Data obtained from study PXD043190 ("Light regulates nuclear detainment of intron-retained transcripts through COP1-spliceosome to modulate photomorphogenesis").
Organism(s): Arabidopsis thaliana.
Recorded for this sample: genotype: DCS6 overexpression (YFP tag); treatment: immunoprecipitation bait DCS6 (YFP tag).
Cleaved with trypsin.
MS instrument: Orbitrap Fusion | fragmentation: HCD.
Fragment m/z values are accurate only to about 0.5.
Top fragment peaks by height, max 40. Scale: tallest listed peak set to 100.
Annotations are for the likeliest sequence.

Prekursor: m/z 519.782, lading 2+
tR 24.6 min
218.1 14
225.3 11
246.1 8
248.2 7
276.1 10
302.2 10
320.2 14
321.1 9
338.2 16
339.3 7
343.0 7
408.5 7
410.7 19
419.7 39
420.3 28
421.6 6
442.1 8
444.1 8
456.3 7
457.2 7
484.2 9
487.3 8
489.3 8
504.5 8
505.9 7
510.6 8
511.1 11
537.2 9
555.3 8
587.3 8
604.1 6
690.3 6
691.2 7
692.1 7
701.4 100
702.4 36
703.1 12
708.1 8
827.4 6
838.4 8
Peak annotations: y2 218.1, b3-H2O 320.2, b3 338.2, y8²⁺ 419.7, y5 489.3, p-H2O²⁺ 511.1, y6-NH3 587.3, b7-H2O 690.3, y7 701.4, y7 isotope 702.4, b7 708.1, y8 838.4
Likeliest peptide: LSHPDSALAK - 99%
Modifications: none; Molecular formula: C45H75N13O15; Backbone bonds with an ion: 5 of 9; Stretches of unproven order: L1-S2, P4-D5, S6-A7, A9-K10